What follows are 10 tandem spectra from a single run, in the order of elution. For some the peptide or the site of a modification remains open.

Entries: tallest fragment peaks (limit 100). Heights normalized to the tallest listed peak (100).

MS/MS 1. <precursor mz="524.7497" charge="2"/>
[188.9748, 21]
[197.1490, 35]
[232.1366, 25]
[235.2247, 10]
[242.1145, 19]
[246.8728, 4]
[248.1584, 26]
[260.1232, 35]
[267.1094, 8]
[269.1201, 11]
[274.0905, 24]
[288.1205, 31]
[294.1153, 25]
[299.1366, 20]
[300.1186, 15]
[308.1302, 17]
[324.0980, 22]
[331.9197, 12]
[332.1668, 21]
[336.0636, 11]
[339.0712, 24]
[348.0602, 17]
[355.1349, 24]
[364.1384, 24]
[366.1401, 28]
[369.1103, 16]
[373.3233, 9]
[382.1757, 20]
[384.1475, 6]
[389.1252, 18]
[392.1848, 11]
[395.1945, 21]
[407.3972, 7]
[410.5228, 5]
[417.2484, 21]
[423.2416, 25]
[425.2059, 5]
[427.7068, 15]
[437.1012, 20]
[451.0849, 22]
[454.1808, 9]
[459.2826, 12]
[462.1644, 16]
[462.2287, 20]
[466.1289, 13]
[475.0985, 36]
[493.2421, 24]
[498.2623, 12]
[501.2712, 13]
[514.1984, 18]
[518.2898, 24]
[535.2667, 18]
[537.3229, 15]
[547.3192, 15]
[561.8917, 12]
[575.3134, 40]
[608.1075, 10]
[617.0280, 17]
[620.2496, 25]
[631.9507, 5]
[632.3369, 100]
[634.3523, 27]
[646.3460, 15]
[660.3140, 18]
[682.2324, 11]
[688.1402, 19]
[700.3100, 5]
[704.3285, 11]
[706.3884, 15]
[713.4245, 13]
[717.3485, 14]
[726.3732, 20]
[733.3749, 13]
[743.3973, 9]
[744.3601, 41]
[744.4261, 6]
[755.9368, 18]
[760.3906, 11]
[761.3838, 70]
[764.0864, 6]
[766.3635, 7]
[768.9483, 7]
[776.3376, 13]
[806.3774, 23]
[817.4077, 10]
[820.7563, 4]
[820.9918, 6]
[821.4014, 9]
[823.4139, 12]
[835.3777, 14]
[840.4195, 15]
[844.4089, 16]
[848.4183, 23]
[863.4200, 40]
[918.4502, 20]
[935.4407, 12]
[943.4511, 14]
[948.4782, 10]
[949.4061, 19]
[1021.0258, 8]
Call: DATEGGTLER - 0.99
What each peak is: a3 260.1232, b3 288.1205, y3 417.2484, y4-NH3 501.2712, y4 518.2898, y5 575.3134, y6 632.3369, y7-NH3 744.3601, y7 761.3838, y8-H2O 844.4089

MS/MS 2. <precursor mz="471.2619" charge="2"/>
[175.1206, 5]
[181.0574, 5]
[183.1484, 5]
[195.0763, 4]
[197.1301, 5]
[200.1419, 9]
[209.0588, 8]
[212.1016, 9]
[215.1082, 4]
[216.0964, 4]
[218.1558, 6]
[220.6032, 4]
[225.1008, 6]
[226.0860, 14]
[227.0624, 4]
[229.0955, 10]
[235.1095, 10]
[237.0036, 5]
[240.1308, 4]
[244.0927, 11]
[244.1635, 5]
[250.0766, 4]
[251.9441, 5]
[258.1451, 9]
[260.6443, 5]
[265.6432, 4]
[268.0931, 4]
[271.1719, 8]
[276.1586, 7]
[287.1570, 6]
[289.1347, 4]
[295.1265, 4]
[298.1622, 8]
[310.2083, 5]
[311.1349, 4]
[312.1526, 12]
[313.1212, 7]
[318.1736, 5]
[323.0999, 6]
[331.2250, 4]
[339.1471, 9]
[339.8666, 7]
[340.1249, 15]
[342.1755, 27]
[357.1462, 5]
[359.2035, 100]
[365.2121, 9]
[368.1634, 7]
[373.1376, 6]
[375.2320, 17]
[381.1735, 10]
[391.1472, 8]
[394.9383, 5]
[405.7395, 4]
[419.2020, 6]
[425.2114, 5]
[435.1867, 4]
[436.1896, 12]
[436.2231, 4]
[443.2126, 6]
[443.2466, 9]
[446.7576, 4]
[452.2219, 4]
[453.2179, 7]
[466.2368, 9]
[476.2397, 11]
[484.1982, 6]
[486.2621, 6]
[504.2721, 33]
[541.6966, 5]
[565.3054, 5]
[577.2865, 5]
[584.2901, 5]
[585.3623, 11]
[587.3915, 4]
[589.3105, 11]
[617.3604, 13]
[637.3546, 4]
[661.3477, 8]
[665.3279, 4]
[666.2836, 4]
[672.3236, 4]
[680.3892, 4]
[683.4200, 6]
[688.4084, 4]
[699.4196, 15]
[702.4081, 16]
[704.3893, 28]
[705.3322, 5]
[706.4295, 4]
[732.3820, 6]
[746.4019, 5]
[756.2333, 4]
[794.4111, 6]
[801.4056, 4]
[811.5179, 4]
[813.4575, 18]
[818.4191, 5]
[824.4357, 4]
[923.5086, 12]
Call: QNNLLPSR - 0.98
What each peak is: y1 175.1206, b2-H2O 225.1008, b2-NH3 226.0860, b3-H2O 339.1471, b3-NH3 340.1249, y3-NH3 342.1755, b3 357.1462, y3 359.2035, b4-H2O 452.2219, b4-NH3 453.2179, b5-H2O 565.3054, y5 585.3623, y6 699.4196, y7 813.4575

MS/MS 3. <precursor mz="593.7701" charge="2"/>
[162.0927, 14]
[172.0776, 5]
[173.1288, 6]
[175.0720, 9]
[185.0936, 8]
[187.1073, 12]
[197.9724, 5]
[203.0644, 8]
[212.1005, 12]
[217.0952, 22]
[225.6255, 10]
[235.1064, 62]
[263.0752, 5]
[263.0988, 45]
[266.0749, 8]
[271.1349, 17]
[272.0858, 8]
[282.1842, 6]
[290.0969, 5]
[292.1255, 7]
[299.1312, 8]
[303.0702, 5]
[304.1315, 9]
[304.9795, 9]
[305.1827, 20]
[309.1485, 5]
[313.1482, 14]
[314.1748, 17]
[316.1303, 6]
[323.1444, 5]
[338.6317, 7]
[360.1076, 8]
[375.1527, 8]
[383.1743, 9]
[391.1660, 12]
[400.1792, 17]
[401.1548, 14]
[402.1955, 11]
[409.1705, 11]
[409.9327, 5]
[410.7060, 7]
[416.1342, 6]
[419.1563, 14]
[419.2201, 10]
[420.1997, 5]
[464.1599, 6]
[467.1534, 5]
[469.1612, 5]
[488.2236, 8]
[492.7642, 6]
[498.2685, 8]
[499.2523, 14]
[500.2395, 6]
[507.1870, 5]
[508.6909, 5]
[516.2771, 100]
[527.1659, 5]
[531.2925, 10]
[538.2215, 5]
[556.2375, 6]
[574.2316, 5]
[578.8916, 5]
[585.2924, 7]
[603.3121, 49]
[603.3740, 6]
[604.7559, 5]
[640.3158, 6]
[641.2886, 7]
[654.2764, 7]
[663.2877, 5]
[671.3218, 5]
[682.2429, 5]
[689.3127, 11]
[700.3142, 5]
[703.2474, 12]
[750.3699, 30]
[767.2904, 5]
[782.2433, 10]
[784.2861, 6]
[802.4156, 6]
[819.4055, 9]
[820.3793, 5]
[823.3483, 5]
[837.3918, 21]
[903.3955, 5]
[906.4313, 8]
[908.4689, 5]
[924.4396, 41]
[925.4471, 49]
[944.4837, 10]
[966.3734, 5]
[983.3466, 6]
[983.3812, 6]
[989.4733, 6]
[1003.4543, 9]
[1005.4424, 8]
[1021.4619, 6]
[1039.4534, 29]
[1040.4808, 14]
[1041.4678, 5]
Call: FDSSFSPNTGK - 0.99
Protein: Non-selective voltage-gated ion channel VDAC1 (Vdac1, Q9Z2L0)
What each peak is: internal-SS 175.0720, y2-NH3 187.1073, internal-DS 203.0644, internal-PN 212.1005, a2 235.1064, b2 263.0988, internal-DSS-H2O 272.0858, internal-DSS 290.0969, internal-SPN 299.1312, y3 305.1827, internal-PNT 313.1482, internal-SPNT 400.1792, y4-NH3 402.1955, internal-SSFS 409.1705, b4-H2O 419.1563, y4 419.2201, y5-H2O 498.2685, y5-NH3 499.2523, y5 516.2771, y6-H2O 585.2924, y6 603.3121, y7 750.3699, y8-H2O 819.4055, y8-NH3 820.3793, y8 837.3918, y9-H2O 906.4313, y9 924.4396, b9-NH3 966.3734, y10-H2O 1021.4619, y10 1039.4534

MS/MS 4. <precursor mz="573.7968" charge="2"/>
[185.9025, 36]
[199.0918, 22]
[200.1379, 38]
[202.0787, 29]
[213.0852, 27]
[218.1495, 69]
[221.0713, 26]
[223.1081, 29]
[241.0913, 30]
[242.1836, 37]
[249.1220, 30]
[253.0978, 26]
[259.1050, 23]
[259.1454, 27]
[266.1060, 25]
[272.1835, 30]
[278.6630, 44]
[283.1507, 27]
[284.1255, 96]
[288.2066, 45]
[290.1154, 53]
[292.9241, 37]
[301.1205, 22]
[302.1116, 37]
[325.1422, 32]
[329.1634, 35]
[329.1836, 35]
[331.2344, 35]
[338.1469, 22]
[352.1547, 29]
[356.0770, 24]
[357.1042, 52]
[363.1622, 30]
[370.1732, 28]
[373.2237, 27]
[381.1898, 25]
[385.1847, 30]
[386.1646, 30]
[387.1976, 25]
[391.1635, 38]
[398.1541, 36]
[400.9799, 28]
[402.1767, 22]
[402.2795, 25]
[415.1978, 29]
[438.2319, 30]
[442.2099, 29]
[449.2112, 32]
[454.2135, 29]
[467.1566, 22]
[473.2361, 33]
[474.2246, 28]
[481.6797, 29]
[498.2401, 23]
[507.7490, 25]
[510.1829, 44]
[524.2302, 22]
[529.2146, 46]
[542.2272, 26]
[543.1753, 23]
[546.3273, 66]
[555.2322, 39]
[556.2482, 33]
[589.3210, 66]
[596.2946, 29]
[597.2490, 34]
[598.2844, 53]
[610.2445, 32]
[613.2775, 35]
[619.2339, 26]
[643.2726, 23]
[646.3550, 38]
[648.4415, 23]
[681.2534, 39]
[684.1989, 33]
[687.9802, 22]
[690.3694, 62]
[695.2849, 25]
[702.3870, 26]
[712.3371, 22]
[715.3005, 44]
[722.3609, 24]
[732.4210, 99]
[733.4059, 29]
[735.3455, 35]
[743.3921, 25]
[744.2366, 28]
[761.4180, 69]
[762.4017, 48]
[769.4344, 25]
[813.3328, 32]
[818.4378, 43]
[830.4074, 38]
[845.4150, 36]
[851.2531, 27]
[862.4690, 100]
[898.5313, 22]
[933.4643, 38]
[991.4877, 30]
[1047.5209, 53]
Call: VGSGNWGSAIAK - 0.65
What each peak is: y2-H2O 200.1379, y2 218.1495, y3 331.2344, a5 387.1976, b5 415.1978, y6 546.3273, y11 1047.5209

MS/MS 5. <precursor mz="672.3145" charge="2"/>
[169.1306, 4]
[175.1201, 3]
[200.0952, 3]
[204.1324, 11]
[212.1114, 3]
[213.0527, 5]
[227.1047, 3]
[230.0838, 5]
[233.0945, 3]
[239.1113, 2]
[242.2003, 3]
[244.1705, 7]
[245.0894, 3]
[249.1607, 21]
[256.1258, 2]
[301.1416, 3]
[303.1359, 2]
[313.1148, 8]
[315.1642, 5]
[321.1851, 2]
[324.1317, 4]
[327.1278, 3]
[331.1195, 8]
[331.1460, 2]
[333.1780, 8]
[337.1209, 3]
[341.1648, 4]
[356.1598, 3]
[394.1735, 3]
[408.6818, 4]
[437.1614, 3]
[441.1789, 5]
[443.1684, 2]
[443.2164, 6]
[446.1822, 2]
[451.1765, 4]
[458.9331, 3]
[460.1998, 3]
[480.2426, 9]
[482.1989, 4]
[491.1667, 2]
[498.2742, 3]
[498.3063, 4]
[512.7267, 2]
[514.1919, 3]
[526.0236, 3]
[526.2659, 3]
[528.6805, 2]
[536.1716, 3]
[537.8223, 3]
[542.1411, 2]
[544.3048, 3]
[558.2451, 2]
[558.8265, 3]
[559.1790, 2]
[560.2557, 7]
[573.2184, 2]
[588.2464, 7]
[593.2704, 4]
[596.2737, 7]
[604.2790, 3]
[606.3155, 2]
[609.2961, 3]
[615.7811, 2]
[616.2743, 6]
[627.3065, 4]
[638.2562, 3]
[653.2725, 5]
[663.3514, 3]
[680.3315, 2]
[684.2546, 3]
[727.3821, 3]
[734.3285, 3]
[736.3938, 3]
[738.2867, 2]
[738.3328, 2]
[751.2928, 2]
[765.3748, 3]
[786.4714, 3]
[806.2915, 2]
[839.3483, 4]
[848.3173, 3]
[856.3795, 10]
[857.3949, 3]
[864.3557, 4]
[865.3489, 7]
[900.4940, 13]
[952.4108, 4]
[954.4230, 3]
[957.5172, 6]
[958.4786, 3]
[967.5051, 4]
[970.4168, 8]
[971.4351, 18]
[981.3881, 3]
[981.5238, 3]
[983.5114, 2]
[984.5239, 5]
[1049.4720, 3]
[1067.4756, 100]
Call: LYPNDNFFEGK - 0.99
What each peak is: y2 204.1324, a2 249.1607, y3-H2O 315.1642, internal-PND 327.1278, y3 333.1780, y4 480.2426, y5-H2O 609.2961, y10++ 615.7811, y5 627.3065, y7-NH3 839.3483, y7 856.3795, y8-H2O 952.4108, y8 970.4168, y9-H2O 1049.4720, y9 1067.4756

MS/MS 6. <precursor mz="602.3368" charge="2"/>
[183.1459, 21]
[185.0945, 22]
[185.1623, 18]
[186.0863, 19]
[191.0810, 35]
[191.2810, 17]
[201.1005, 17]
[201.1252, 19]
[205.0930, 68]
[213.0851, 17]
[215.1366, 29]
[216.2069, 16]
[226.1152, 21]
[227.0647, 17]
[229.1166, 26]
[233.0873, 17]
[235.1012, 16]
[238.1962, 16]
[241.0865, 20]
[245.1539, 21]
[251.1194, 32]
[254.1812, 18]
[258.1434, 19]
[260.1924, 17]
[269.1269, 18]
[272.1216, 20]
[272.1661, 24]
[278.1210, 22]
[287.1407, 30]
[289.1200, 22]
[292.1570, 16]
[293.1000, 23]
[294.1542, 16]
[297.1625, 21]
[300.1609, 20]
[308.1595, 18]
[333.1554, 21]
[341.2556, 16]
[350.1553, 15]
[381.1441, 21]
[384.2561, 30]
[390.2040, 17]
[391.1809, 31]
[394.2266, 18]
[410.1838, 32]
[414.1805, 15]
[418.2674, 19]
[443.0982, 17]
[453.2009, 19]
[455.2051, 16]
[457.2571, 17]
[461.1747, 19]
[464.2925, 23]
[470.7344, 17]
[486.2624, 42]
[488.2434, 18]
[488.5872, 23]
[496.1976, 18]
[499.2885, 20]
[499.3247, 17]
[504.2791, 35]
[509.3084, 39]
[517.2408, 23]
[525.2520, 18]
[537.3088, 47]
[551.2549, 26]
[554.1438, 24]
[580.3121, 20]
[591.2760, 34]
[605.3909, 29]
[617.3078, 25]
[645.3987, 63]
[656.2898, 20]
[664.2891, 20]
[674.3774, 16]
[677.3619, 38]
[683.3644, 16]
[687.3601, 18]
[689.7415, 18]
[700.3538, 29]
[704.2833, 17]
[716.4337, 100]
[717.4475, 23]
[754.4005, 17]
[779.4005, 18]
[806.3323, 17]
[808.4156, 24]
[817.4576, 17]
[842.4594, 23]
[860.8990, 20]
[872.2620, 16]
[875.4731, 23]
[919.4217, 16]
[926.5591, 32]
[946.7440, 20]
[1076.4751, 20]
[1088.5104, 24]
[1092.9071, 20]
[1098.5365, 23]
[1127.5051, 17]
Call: YNPLAGGLLTGK - 0.60
What each peak is: y4 418.2674, b4 488.2434, y7 645.3987, y8 716.4337, y10 926.5591

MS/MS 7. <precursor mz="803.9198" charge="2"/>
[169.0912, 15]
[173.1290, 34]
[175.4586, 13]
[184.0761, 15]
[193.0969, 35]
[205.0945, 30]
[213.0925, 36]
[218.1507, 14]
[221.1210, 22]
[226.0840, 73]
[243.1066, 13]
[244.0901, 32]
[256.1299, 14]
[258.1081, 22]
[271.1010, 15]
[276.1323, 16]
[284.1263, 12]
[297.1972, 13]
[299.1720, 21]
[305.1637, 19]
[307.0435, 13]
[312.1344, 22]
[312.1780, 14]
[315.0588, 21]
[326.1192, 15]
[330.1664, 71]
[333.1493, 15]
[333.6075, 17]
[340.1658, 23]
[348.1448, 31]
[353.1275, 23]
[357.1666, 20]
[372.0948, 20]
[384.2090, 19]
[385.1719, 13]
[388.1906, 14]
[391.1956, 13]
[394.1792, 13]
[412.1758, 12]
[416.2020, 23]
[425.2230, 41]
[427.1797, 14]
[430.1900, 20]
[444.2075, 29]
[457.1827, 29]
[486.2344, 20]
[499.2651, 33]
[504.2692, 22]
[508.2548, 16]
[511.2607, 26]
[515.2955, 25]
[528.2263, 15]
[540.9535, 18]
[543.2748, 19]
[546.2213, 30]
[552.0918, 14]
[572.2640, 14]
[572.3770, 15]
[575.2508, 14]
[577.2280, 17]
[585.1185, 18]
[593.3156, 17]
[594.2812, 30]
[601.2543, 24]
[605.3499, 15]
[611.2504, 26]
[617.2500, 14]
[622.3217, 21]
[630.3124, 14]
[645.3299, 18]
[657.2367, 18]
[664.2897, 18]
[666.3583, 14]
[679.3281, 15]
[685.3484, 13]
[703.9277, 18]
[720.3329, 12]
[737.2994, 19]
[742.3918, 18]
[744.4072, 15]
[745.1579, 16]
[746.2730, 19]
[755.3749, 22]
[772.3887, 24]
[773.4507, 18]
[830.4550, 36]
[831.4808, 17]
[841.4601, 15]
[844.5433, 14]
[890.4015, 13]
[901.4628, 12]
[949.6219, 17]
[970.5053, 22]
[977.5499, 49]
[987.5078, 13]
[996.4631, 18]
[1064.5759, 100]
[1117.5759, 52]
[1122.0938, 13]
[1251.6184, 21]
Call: SIENVSFGSGGALLQK - 0.40
What each peak is: a2 173.1290, b3 330.1664, b4-NH3 427.1797, b4 444.2075, b5 543.2748, y5 572.3770, b6 630.3124, y8 773.4507, y10 977.5499, y11 1064.5759

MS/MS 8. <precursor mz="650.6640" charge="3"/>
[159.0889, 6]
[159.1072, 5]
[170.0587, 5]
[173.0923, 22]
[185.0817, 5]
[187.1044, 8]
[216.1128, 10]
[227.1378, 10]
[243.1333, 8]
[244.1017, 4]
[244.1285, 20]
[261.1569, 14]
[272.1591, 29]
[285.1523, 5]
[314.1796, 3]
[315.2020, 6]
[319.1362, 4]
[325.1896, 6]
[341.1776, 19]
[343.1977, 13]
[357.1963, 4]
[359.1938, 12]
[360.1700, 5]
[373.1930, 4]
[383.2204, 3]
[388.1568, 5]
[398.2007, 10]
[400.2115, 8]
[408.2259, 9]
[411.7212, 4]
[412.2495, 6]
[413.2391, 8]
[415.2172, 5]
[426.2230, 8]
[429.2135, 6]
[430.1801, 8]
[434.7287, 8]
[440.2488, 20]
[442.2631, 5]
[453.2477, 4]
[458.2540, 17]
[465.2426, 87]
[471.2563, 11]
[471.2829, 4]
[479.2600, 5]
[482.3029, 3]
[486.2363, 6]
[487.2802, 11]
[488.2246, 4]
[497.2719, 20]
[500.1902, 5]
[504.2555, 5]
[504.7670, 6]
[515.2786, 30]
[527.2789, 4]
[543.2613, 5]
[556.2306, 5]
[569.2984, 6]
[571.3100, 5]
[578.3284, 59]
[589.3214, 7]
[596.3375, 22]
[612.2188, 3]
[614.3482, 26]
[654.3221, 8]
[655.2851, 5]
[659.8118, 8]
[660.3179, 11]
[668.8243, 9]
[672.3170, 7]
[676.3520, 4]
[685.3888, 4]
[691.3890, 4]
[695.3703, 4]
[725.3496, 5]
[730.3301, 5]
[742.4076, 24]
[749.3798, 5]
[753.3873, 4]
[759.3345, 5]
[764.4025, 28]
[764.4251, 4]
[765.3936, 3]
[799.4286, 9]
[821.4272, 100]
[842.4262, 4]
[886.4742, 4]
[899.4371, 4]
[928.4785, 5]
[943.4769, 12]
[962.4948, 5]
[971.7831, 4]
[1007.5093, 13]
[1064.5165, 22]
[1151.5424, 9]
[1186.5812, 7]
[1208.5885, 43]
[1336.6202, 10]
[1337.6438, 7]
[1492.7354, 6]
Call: TAVSVGVQGSGWGWLGFNK - 0.99
Protein: Superoxide dismutase [Mn], mitochondrial (Sod2, P07895)
What each peak is: immonium W 159.0889, b2 173.0923, y2-NH3 244.1285, y2 261.1569, b3 272.1591, internal-GVQ 285.1523, internal-GFN 319.1362, b4-H2O 341.1776, internal-VSVG 343.1977, b4 359.1938, y3 408.2259, b5-H2O 440.2488, b5 458.2540, y4 465.2426, b6-H2O 497.2719, y8++ 504.2555, b6 515.2786, y5 578.3284, b7-H2O 596.3375, b7 614.3482, y12-H2O++ 659.8118, y12-NH3++ 660.3179, y12++ 668.8243, b8 742.4076, y6 764.4025, b9 799.4286, y7 821.4272, b10 886.4742, b11 943.4769, y8 1007.5093, y9 1064.5165, y10 1151.5424, b13 1186.5812, y11 1208.5885, y12 1336.6202, y14 1492.7354

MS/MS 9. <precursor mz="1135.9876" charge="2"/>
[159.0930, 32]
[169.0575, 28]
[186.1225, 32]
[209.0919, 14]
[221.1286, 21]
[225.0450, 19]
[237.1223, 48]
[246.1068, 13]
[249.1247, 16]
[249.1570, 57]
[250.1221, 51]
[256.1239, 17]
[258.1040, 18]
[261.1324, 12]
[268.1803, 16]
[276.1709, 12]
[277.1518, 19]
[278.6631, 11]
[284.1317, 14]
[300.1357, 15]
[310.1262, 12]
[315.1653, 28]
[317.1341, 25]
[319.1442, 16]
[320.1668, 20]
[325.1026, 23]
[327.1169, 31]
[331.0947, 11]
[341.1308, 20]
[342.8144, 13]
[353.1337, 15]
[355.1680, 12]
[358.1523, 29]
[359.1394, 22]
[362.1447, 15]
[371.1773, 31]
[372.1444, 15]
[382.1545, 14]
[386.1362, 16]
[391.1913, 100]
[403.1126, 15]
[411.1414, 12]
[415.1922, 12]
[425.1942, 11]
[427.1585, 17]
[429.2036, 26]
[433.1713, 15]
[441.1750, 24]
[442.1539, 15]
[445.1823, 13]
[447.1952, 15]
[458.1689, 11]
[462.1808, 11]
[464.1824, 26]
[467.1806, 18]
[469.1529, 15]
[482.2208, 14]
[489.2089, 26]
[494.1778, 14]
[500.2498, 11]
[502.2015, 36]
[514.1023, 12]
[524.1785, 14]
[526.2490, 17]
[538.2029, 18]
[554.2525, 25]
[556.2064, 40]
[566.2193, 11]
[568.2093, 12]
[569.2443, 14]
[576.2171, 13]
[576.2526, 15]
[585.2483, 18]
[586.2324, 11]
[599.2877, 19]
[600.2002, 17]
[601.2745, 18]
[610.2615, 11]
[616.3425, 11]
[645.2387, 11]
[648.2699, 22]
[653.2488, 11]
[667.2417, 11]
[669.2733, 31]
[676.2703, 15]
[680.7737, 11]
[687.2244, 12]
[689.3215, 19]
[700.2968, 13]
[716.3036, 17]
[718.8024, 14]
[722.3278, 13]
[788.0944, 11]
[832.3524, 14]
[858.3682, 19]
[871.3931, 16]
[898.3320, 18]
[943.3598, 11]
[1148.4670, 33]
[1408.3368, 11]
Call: YINYYDMNAANVGWNGSTFA - 0.75
What each peak is: immonium W 159.0930, y2 237.1223, a2 249.1570, b2 277.1518, b3 391.1913, y4 425.1942, y5 482.2208, b4 554.2525, b5-NH3 700.2968, b6 832.3524, b9 1148.4670

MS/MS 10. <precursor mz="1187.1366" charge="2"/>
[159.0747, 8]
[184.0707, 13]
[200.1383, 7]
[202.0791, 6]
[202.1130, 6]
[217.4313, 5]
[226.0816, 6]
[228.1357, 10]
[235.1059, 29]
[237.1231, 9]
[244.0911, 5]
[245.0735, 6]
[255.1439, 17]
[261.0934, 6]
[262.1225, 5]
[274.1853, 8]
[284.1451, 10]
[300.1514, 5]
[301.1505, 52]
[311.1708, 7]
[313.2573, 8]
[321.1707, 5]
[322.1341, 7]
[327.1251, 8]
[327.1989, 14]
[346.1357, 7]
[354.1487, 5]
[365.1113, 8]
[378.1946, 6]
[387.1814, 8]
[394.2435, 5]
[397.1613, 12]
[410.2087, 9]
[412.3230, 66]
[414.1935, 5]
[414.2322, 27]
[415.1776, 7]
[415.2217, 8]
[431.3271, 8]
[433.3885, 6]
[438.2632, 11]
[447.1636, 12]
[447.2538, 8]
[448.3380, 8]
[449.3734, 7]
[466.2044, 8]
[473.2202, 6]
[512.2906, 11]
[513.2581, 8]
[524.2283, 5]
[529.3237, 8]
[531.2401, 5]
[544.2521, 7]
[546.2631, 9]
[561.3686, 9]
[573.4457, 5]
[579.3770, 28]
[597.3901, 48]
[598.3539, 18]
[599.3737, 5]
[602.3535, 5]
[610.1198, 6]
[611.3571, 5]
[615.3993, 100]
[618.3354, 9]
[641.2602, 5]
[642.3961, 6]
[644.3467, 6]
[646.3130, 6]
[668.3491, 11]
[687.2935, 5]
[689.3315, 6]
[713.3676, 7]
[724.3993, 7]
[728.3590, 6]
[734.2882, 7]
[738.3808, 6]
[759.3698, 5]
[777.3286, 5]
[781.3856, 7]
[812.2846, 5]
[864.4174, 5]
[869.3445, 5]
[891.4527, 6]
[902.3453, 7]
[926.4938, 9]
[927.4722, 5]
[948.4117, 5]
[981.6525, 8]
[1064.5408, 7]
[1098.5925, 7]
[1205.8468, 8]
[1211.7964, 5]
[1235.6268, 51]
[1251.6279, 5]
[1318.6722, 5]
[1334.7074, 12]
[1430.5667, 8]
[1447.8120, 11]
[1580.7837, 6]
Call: (carb)-GTVLLADNVIVPGTPDFLAYVR - 0.40
What each peak is: b2-H2O 184.0707, b2 202.0791, y2 274.1853, b3 301.1505, b4 414.2322, b6 598.3539, y11++ 618.3354, y13++ 724.3993, b9 926.4938, y9-NH3 1064.5408, y11 1235.6268, y12 1334.7074, y13 1447.8120

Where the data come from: The sample under study is from Rattus norvegicus. The study asks how donor age affects liver graft quality during normothermic ex vivo machine perfusion. Livers from 3- and 12-month-old rats were either perfused for 6 hours at 37 °C or kept in static cold storage as reference (6 per group). Liver tissue and bile after perfusion were analysed by label-free proteomics. Sample conditions: strain: Sprague-Dawley; material: liver tissue. Protein digestion was performed with trypsin. Instrument: impact II.